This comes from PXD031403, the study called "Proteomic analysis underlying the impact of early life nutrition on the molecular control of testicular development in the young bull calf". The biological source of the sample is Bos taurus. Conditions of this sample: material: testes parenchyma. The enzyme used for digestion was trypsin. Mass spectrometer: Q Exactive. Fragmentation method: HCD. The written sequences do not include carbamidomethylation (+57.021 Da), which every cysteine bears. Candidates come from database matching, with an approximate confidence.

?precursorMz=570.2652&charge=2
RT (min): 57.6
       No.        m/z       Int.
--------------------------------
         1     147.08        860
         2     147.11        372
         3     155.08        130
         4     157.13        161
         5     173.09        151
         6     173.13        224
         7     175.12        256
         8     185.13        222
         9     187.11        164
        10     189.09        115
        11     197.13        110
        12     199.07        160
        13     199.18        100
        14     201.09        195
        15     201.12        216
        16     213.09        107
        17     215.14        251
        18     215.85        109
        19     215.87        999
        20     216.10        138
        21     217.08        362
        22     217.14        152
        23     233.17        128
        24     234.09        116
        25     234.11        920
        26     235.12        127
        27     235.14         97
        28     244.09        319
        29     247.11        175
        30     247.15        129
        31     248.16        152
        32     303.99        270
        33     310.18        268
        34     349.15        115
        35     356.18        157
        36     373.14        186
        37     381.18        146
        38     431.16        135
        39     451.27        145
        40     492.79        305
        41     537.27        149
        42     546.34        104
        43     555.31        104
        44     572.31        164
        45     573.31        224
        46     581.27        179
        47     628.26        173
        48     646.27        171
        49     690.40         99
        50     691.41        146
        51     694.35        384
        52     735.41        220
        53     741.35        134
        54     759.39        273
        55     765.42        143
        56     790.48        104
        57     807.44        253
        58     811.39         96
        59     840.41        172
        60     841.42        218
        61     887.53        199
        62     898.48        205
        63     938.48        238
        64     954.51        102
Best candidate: DQETTALFSQ, very high
Formula: C48H74N12O20 | Precursor mass error: +1.4 ppm | Explained intensity: 25% | Cleavages seen: 6 of 9 | Protein: FMR1 neighbor (FMR1NB, F1N5M5) | Protein positions: 273-282 | Protein's organism: Bos taurus | Measured neutral mass: 1138.516 Da | Stretches of unproven order: D1-Q2, T4-A6
Marked peaks: 147.08 y1, 216.10 a2, 217.08 y2-NH3, 234.11 y2, 244.09 b2, 373.14 b3, 381.18 y3, 628.26 b6-H2O, 646.27 b6, 741.35 b7-H2O